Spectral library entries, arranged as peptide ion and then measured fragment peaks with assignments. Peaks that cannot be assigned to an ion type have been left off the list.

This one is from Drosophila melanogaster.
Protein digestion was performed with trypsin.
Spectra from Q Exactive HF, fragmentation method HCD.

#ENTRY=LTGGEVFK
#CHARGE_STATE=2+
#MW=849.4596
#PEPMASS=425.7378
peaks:
72.082 ... 7 "Imm-V"; 74.061 ... 5 "Imm-T"; 84.045 ... 4 "Imm-E-H2O";
84.081 ... 5 "Imm-K-NH3"; 86.097 ... 100 "Imm-L/I"; 120.081 ... 5 "Imm-F";
129.103 ... 6 "y1-H2O"; 130.087 ... 5 "y1-NH3"; 147.113 ... 8 "y1";
187.145 ... 28 "a2"; 215.139 ... 14 "b2"; 244.093 ... 8 "internal GGE";
294.182 ... 20 "y2"; 343.162 ... 6 "internal GGEV"; 345.141 ... 6 "internal TGGE";
393.252 ... 7 "y3"; 579.320 ... 3 "y5"; 636.337 ... 27 "y6";
737.381 ... 16 "y7"
Certainty: 0.99

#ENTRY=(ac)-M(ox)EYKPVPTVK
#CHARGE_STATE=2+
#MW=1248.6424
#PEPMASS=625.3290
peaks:
129.103 ... 53 "y1-H2O"; 130.086 ... 19 "y1-NH3"; 136.076 ... 18 "Imm-Y";
147.113 ... 46 "y1"; 190.054 ... 54 "b1"; 199.107 ... 16 "internal PT";
246.181 ... 19 "y2"; 292.167 ... 14 "internal YK"; 319.095 ... 37 "b2";
444.282 ... 78 "y4"; 482.161 ... 15 "b3"; 593.329 ... 48 "precursor-CH4SO++";
640.408 ... 100 "y6"; 768.496 ... 29 "y7"; 806.378 ... 30 "b6";
931.568 ... 14 "y8"; 1004.478 ... 18 "b8"; 1060.605 ... 26 "y9"
Certainty: 0.99

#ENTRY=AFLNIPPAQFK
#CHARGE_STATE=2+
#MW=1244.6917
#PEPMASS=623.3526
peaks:
86.097 ... 66 "Imm-L/I"; 101.071 ... 4 "Imm-Q"; 120.081 ... 23 "Imm-F";
129.102 ... 8 "y1-H2O"; 130.086 ... 7 "y1-NH3"; 147.113 ... 9 "y1";
191.118 ... 22 "a2"; 200.140 ... 7 "internal LN-CO"; 219.113 ... 19 "b2";
228.135 ... 17 "internal LN"; 233.165 ... 5 "internal FL-CO"; 261.157 ... 11 "internal FL";
332.197 ... 8 "b3"; 375.202 ... 7 "internal FLN"; 394.206 ... 7 "internal PPAQ";
446.240 ... 13 "b4"; 590.329 ... 6 "y5"; 687.383 ... 100 "y6";
800.465 ... 7 "y7"; 914.514 ... 6 "y8"
Certainty: 0.99

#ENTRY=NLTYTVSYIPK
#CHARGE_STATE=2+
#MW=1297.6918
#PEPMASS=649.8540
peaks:
136.076 ... 6 "Imm-Y"; 147.113 ... 8 "y1"; 200.140 ... 100 "a2";
211.108 ... 8 "b2-NH3"; 226.155 ... 8 "y2-H2O"; 228.135 ... 39 "b2";
244.166 ... 63 "y2"; 311.172 ... 21 "b3-H2O"; 312.156 ... 6 "b3-NH3";
329.183 ... 11 "b3"; 357.250 ... 8 "y3"; 451.219 ... 10 "internal YTVS";
607.345 ... 15 "y5"; 706.417 ... 11 "y6"; 807.468 ... 26 "y7";
970.531 ... 31 "y8"; 1071.578 ... 43 "y9"
Certainty: 0.99